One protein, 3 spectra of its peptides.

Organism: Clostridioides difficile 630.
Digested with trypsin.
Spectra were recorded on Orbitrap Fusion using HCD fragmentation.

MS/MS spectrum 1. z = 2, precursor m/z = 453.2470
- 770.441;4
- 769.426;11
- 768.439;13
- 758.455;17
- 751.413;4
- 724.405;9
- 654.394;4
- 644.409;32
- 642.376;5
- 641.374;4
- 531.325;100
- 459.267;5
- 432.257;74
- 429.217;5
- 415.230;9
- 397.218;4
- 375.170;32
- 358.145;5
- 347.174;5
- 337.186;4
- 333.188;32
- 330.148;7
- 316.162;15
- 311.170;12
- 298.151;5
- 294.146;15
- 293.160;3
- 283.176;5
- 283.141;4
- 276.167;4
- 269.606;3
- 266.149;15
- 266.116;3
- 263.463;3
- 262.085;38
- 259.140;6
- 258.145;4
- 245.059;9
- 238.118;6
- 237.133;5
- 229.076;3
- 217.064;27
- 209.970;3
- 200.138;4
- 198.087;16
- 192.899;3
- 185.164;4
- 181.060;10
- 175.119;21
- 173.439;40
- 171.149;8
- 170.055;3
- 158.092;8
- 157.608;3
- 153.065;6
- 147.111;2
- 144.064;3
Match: M(ox)NIVVGTR - 99%
Peaks accounted for:
ion	m/z
y1	175.119
y2	276.167
y3	333.188
y4	432.257
y5	531.325
y6	644.409
y7	758.455
b2	262.085
b3	375.170
y1-NH3	158.092
y2-NH3	259.140
y3-NH3	316.162
y4-NH3	415.230
b2-CH4SO	198.087
b2-NH3	245.059
b3-CH4SO	311.170
b3-NH3	358.145
a3	347.174
int. VGT	258.145

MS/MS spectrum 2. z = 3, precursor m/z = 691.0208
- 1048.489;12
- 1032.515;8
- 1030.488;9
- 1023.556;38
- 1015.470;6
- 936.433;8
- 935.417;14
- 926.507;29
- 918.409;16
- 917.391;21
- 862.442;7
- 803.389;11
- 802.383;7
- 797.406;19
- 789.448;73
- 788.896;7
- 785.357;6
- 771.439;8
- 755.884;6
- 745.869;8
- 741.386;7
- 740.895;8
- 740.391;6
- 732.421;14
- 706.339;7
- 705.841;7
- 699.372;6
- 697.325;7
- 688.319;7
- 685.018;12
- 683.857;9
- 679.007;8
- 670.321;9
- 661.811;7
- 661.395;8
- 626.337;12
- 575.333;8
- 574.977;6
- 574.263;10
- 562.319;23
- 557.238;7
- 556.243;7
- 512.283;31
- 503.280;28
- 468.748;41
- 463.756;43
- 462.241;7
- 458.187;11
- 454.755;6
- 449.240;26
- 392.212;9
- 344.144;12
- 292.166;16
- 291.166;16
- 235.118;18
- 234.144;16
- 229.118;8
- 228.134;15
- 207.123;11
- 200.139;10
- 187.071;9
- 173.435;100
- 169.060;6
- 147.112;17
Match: EGYKNLDDLPHGAVIGTGSK - 99%
Peaks accounted for:
ion	m/z
y1	147.112
y2	234.144
y3	291.166
y4	392.212
y5	449.240
y6	562.319
y7	661.395
y8	732.421
y9	789.448
y10	926.507
y10²⁺	463.756
y11	1023.556
y11²⁺	512.283
y13²⁺	626.337
y14²⁺	683.857
y15²⁺	740.391
y16²⁺	797.406
b2	187.071
b8	935.417
b9	1048.489
b12²⁺	670.321
b13²⁺	705.841
y9-H2O	771.439
y10-H2O²⁺	454.755
y11-H2O²⁺	503.280
y16-NH3²⁺	788.896
b2-H2O	169.060
b5-H2O	574.263
b6-NH3	688.319
b7-H2O	802.383
b8-H2O	917.391
b9-H2O	1030.488
b12-NH3²⁺	661.811
b13-NH3²⁺	697.325
b15-NH3²⁺	803.389
precursor-H2O³⁺	685.018
int. NL-CO	200.139
int. PH-CO	207.123
int. NL	228.134
int. LD	229.118
int. PH	235.118
int. YK	292.166
int. LDD	344.144
int. NLDD	458.187
int. PHGAVI	575.333
b13²⁺ iso1	706.339
y15²⁺ iso1	740.895

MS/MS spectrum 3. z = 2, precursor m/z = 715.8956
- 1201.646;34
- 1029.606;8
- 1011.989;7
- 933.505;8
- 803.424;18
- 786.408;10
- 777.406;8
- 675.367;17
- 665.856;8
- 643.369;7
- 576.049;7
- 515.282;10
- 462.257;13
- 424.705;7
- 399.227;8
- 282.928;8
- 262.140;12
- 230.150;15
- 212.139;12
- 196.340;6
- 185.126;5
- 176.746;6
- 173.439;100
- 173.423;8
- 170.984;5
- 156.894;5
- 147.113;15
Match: TKGDLIQNVSLDK - 99%
Peaks accounted for:
ion	m/z
y1	147.113
y2	262.140
y4	462.257
y6	675.367
y7	803.424
y11	1201.646
b2	230.150
b5	515.282
y7-NH3	786.408
b2-H2O	212.139
int. GDLI	399.227

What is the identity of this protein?
Porphobilinogen deaminase (hemC, Q180R9).

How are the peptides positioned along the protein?
MNIVVGTR (1-8), TKGDLIQNVSLDK (40-52), EGYKNLDDLPHGAVIGTGSK (109-128).

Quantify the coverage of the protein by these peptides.
Covered: 41 of 301 residues = 14%.